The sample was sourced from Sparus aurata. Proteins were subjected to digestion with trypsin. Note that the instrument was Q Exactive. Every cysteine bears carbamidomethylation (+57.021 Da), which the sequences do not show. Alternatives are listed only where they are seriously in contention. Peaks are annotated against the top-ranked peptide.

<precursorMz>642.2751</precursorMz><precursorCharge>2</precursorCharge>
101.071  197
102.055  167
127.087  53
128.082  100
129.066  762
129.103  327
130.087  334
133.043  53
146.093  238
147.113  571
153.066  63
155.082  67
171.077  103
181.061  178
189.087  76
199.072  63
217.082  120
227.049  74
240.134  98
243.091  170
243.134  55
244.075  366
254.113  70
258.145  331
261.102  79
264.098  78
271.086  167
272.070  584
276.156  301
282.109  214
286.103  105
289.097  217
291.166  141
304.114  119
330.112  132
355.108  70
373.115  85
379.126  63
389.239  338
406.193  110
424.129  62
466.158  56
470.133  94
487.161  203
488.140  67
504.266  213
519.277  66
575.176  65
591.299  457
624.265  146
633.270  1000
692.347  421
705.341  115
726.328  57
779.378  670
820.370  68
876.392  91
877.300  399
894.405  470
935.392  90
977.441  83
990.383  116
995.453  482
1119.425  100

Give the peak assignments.
147.113 → y1
276.156 → y2
389.239 → y3
504.266 → y4
591.299 → y5
692.347 → y6
779.378 → y7
894.405 → y8
995.453 → y9
289.097 → b2
129.103 → y1-H2O
130.087 → y1-NH3
258.145 → y2-H2O
876.392 → y8-H2O
977.441 → y9-H2O
271.086 → b2-H2O
272.070 → b2-NH3
373.115 → b3-NH3
487.161 → b4-H2O
488.140 → b4-NH3
575.176 → b5-NH3
877.300 → b8-H2O
990.383 → b9-H2O
1119.425 → b10-H2O
101.071 → a1
261.102 → a2
633.270 → parent-H2O^2+
171.077 → internal ST-H2O
189.087 → internal ST
199.072 → internal TD-H2O
217.082 → internal TD
243.134 → internal LE
286.103 → internal TDS-H2O
304.114 → internal TDS
102.055 → imm(E)
133.043 → imm(C(cam))

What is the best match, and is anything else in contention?
QCTDSTSDLEK (prob. 0.99)
Further peaks fit a co-eluting peptide: EAM[Oxidation]DDGEIDGSK/2 at m/z 641.76, with y3 291.166, y4 406.193, y5 519.277, y7 705.341, y8 820.370, y9 935.392